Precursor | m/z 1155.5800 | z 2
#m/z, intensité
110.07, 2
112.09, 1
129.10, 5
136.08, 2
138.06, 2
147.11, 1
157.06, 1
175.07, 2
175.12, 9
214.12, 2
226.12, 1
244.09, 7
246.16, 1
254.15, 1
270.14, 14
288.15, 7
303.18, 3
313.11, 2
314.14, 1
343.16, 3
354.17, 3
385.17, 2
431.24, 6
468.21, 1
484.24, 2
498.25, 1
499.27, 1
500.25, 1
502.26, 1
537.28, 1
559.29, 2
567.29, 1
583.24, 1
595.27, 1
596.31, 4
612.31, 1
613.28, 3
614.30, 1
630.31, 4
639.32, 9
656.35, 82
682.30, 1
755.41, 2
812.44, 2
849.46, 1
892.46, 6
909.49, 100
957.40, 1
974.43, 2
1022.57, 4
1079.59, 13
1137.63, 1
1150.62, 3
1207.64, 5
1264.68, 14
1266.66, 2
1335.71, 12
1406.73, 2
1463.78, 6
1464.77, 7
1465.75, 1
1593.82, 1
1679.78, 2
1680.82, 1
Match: SSLVNESEGAAGGAGIPGVPGAGAGAR selected as M+1
P(correct): 0.90
Mods: none
Elemental formula: C95H157N31O36
Backbone bonds with an ion: 21 of 26
Precursor neutral mass: 2309.145 Da (M+1 peak)
Residues whose order the peaks leave open: V4-E6, S7-E8, G23-A24
Assigned peaks: {"112.09": "immonium R-NH3", "157.06": "b2-H2O", "175.07": "b2", "175.12": "y1", "214.12": "int. VN", "226.12": "int. PGA", "244.09": "int. NE", "246.16": "y2", "254.15": "int. PGV", "270.14": "b3-H2O", "288.15": "b3", "303.18": "y3", "343.16": "int. VNE", "354.17": "int. PGAGA", "431.24": "y5", "484.24": "b5-NH3", "502.26": "y6", "559.29": "y7", "612.31": "b6-H2O", "613.28": "b6-NH3", "630.31": "b6", "639.32": "y8-NH3", "656.35": "y8", "755.41": "y9", "812.44": "y10", "892.46": "y11-NH3", "909.49": "y11", "957.40": "b10-NH3", "974.43": "b10", "1022.57": "y12", "1079.59": "y13", "1150.62": "y14", "1207.64": "y15", "1264.68": "y16", "1335.71": "y17", "1406.73": "y18", "1463.78": "y19"}

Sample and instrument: Organism of origin: Homo sapiens. Recorded for this sample: material: peripheral blood mononuclear cells; treatment: untreated control; extract: nuclear proteins; method: Q Exactive LC-MS/MS. The digesting enzyme was trypsin. Ions fragmented via HCD.